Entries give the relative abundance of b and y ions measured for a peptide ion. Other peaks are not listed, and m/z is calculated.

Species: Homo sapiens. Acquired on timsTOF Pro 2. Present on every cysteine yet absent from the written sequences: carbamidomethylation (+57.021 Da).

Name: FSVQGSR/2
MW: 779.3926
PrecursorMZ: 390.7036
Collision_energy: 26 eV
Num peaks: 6
235.108 17 b2
262.151 7 y2
319.172 11 y3
447.231 14 y4
546.299 48 y5
633.331 100 y6

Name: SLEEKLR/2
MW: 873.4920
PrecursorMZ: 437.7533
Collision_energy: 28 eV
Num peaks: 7
330.166 12 b3
416.298 48 y3
459.209 7 b4
545.341 63 y4
674.383 100 y5
700.388 15 b6
787.467 13 y6

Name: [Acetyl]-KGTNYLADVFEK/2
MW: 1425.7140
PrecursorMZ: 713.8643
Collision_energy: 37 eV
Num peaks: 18
228.134 47 b2
329.182 100 b3
423.224 49 y3
443.225 45 b4
522.292 23 y4
606.288 56 b5
637.319 32 y5
708.356 63 y6
719.372 29 b6
790.409 23 b7
821.440 56 y7
905.436 20 b8
984.504 40 y8
1004.505 27 b9
1098.547 42 y9
1199.594 57 y10
1256.616 34 y11
1280.616 26 b11

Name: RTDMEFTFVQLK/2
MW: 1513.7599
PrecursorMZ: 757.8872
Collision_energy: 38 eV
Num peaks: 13
260.197 27 y2
373.183 100 b3
388.255 70 y3
487.324 83 y4
504.223 26 b4
634.392 24 y5
780.334 53 b6
881.382 43 b7
1028.451 11 b8
1127.519 65 b9
1142.591 48 y9
1255.578 12 b10
1368.662 25 b11

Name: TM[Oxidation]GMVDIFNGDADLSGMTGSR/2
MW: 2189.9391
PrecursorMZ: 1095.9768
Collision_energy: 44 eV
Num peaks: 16
420.220 50 y4
536.221 56 b5
608.282 49 y6
651.248 32 b6
764.332 24 b7
808.398 31 y8
911.400 100 b8
994.462 35 y10
1025.443 51 b9
1109.489 54 y11
1166.511 42 y12
1268.529 19 b12
1280.554 18 y13
1383.556 23 b13
1427.622 32 y14
1655.733 15 y16

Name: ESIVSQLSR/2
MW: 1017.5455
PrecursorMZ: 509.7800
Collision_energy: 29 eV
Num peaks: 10
217.082 17 b2
330.166 22 b3
375.235 27 y3
429.234 21 b4
503.294 33 y4
516.266 16 b5
590.326 100 y5
644.325 11 b6
689.394 58 y6
802.478 28 y7